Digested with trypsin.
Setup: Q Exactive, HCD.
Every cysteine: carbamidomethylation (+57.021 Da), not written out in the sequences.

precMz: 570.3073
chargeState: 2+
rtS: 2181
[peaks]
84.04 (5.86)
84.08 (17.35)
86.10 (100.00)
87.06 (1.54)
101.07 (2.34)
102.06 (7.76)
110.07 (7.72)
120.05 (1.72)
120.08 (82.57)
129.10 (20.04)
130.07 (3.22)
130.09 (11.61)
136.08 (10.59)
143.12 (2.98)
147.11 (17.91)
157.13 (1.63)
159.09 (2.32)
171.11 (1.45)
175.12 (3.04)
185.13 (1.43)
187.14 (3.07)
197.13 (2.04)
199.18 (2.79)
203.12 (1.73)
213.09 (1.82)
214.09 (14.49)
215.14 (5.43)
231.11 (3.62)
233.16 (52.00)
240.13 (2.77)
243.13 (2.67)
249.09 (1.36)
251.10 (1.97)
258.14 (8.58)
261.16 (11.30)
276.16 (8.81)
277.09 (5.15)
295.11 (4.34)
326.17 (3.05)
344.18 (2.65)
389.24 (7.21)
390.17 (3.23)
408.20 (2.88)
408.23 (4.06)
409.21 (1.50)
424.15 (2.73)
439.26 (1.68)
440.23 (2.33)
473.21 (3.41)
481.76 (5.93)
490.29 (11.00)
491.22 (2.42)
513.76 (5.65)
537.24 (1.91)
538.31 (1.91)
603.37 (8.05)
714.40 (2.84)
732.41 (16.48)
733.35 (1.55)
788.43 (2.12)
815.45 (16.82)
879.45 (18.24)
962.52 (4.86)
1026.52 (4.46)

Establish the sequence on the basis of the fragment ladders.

With a charge of 2+, the precursor at m/z 570.3073 amounts to 1138.600 Da as a neutral molecule.

y fragments, read from the C-terminus, starting with one water and one proton (19.018):
y1 147.11: +128.09 = K
y2 276.16: +129.05 = E
y3 389.24: +113.08 = L/I
y4 490.29: +101.05 = T
y5 603.37: +113.08 = L/I
y6 732.41: +129.04 = E
y7 879.45: +147.04 = M(+15.99)
y8 1026.52: +147.07 = F
Intact peptide (MH+) less the final y ion: 113.09 = L/I

From the N-terminus, the b series, with one proton (1.007) as its origin:
b2 261.16: +260.15 = a gap that fits F + L/I (order open)
b3 408.20: +147.04 = M(+15.99)
b4 537.24: +129.04 = E

Result: LFM[Oxidation]ELTLEK, 1138.594 Da (calculated). The mass differences alone cannot distinguish L from I.

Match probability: 99%
Marked peaks: 84.04 -> immonium E-H2O, 84.08 -> immonium K-NH3, 86.10 -> immonium L/I, 102.06 -> immonium E, 120.08 -> immonium F, 129.10 -> y1-H2O, 130.09 -> y1-NH3, 147.11 -> y1, 187.14 -> internal LT-CO, 197.13 -> internal LT-H2O, 215.14 -> internal LT, 233.16 -> a2, 243.13 -> internal EL, 249.09 -> internal M[Oxidation]E-CO, 258.14 -> y2-H2O, 261.16 -> b2, 276.16 -> y2, 277.09 -> internal M[Oxidation]E, 295.11 -> internal FM[Oxidation], 326.17 -> internal ELT-H2O, 344.18 -> internal ELT, 389.24 -> y3, 390.17 -> internal M[Oxidation]EL, 408.20 -> b3, 408.23 -> y7-CH4SO++, 424.15 -> internal FM[Oxidation]E, 440.23 -> y7++, 481.76 -> y8-CH4SO++, 490.29 -> y4, 491.22 -> internal M[Oxidation]ELT, 513.76 -> y8++, 537.24 -> b4, 538.31 -> precursor-CH4SO++, 603.37 -> y5, 714.40 -> y6-H2O, 732.41 -> y6, 815.45 -> y7-CH4SO, 879.45 -> y7, 962.52 -> y8-CH4SO, 1026.52 -> y8